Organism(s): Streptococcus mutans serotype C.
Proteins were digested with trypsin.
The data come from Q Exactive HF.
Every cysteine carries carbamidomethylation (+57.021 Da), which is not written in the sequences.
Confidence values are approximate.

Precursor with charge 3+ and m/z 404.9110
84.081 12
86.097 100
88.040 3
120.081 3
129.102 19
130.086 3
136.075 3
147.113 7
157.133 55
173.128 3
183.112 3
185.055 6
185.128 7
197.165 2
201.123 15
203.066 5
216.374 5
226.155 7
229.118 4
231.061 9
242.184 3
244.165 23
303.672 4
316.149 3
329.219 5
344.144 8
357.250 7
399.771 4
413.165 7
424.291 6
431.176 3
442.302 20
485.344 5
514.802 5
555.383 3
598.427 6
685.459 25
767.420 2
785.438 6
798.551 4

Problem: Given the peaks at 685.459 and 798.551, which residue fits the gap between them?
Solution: Gap: 113.092 | Match: leucine or isoleucine (L/I) | Residue mass: 113.084

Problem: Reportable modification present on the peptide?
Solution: No, none.

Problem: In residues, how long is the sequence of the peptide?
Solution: It has 11 residues.

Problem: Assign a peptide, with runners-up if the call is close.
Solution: ALDDISLKLPK
Assignment confidence: very strong, 99%

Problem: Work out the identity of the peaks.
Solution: 84.081 imm K-NH3, 86.097 imm L/I, 88.040 imm D, 129.102 y_1-H2O, 130.086 y_1-NH3, 147.113 y_1, 157.133 a_2, 173.128 int IS-CO, 183.112 int IS-H2O, 185.128 b_2, 201.123 int IS, 203.066 int DD-CO, 226.155 y_2-H2O, 229.118 int LD, 231.061 int DD, 242.184 int LK, 244.165 y_2, 316.149 int DIS, 329.219 int SLK, 344.144 int LDD, 357.250 y_3, 399.771 y_7++, 431.176 int DDIS, 442.302 int ISLK, 485.344 y_4, 514.802 y_9++, 598.427 y_5, 685.459 y_6, 798.551 y_7

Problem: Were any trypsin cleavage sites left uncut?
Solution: 1, on the C-terminal side of K8.

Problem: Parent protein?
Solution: ABC transporter ATP-binding protein (IGS65_002335, A0AAX1K3Q0), residues 22 to 32.